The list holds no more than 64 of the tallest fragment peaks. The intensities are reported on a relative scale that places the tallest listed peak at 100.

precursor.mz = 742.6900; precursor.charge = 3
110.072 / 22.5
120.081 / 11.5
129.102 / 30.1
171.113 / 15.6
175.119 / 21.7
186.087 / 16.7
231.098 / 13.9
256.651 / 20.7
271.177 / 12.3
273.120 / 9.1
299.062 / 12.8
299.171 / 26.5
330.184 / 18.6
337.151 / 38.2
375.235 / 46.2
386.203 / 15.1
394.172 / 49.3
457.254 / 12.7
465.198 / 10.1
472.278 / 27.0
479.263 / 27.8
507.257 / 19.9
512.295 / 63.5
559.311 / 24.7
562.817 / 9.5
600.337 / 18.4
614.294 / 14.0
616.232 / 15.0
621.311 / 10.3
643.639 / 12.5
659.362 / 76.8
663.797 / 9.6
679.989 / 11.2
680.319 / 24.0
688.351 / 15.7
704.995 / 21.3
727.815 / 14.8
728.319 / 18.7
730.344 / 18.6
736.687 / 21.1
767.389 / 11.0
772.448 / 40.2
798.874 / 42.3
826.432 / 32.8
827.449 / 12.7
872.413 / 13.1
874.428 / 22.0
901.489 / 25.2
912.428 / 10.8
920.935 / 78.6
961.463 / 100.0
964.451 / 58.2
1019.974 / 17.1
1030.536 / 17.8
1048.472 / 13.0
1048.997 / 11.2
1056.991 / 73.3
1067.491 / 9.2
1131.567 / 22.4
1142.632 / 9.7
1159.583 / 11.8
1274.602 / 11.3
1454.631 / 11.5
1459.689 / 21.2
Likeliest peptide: IGQSPFHGQDEEELFHSIR
Confidence: very strong
Mods: none
Chemical formula: C98H144N28O32
Error: -0.9 ppm
Share of listed intensity explained: 62%
Taxon: Homo sapiens
Measured neutral mass: 2225.048 Da
Peak assignments: y15²⁺ = 920.935, y5 = 659.362, y18²⁺ = 1056.991, y4 = 512.295, y16²⁺ = 964.451, y3 = 375.235, y13²⁺ = 798.874, y6 = 772.448, b3 = 299.171, y7 = 901.489, immonium H = 110.072, y1 = 175.119, y18³⁺ = 704.995, y12 = 1459.689, precursor-H2O³⁺ = 736.687, y4²⁺ = 256.651, y8-NH3²⁺ = 507.257, b13²⁺ 13C = 728.319, y12²⁺ = 730.344, y5²⁺ = 330.184, y8 = 1030.536, y17-NH3²⁺ = 1019.974, internal GQ = 186.087, b2 = 171.113, b4 = 386.203, b13²⁺ = 727.815, y14²⁺ = 872.413, y18-NH3²⁺ = 1048.472, a3 = 271.177, y9 = 1159.583, immonium F = 120.081, b13 = 1454.631, y10 = 1274.602, b7 = 767.389, y15-NH3²⁺ = 912.428, b10 = 1067.491, internal GQS = 273.120

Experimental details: Origin (species): Homo sapiens. Fragmentation = HCD.